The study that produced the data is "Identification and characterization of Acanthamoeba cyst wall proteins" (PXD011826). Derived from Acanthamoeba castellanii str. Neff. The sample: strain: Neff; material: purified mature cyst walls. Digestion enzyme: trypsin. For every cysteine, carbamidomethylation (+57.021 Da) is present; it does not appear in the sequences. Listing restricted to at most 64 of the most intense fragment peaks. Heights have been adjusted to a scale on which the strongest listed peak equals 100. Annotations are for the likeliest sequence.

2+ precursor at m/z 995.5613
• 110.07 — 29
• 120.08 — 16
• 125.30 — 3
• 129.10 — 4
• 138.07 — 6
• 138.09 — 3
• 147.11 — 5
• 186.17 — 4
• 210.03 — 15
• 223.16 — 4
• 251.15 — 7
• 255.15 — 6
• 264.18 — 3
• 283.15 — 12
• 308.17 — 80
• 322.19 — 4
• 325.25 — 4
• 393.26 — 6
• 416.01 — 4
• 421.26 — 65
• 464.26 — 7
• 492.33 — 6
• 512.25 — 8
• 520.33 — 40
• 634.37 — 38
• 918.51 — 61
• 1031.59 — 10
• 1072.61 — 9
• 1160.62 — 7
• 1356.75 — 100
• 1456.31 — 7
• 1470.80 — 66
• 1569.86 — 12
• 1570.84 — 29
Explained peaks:
y1 +K 147.11
y7 918.51
y8 +L 1031.59
y11 +PVE 1356.75
y12 +N 1470.80
y13 +V 1569.86
b3 +VAH 308.17
b4 +L 421.26
b5 +V 520.33
b6 +N 634.37
b10 1072.61
y1-H2O 129.10
a4 393.26
a5 492.33
int. HL-CO 223.16
int. HL 251.15
int. AHL 322.19
int. HLVN 464.26
int. PWLD 512.25
imm H 110.07
imm F 120.08
Proposed sequence: VAHLVNPVELPWLDFLK
Chance of being right: 0.99
Could also be: none found
Theoretical neutral mass: 1989.1088 Da | Cleavages seen: 7 of 16 | From protein: NADbinding domain 4 domain containing protein (ACA1_115880, L8H4L6) | Organism: Acanthamoeba castellanii | Precursor neutral mass: 1989.108 Da | Residues the ladder does not order: V1-H3, P7-E9, P11-L16